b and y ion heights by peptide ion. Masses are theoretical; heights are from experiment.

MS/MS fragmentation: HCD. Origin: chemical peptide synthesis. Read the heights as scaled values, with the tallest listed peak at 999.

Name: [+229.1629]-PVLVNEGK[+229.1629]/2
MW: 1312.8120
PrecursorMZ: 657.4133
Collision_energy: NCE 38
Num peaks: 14
327.223 60 b1
376.276 549 y1
426.291 999 b2
433.297 699 y2
539.375 849 b3
562.340 250 y3
638.444 450 b4
676.383 669 y4
752.487 180 b5
775.451 500 y5
881.529 170 b6
888.535 440 y6
938.551 50 b7
987.604 90 y7

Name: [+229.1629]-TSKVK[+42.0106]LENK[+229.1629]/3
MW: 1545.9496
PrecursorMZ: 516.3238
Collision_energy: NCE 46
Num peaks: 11
273.676 10 b3++
331.218 10 b1
376.276 759 y1
408.263 10 b5++
490.319 839 y2
546.345 999 b3
619.361 649 y3
645.413 280 b4
732.445 450 y4
815.519 50 b5
902.551 50 y5

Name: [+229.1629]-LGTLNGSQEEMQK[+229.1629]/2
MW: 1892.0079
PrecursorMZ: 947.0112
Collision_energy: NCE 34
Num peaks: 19
343.254 777 b1
376.276 999 y1
400.276 222 b2
501.323 555 b3
504.334 444 y2
614.407 333 b4
635.375 444 y3
728.450 444 b5
764.417 333 y4
785.472 111 b6
872.504 222 b7
893.460 222 y5
1000.562 111 b8
1021.519 111 y6
1129.605 222 b9
1165.572 333 y8
1258.648 222 b10
1279.615 222 y9
1550.768 222 y12

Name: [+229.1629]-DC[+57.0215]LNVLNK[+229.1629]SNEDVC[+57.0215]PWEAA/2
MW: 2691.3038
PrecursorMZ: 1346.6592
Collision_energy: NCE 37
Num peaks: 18
345.197 200 b1
476.214 30 y4
505.228 130 b2
573.267 70 y5
618.312 120 b3
732.355 380 b4
808.945 100 b10++
831.423 260 b5
873.466 160 b11++
930.980 999 b12++
944.507 140 b6
980.514 210 b13++
1058.550 80 b7
1060.529 260 b14++
1109.056 60 b15++
1202.095 40 b16++
1266.617 50 b17++
1415.808 40 b8

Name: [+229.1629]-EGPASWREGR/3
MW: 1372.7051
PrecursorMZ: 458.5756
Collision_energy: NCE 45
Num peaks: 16
175.119 370 y1
232.140 310 y2
259.146 20 y4++
352.185 10 y5++
359.213 310 b1
361.183 170 y3
395.701 10 y6++
416.234 999 b2
431.220 20 y7++
479.746 30 y8++
507.272 10 b7++
508.257 90 y9++
513.287 60 b3
584.324 180 b4
671.356 70 b5
857.435 10 b6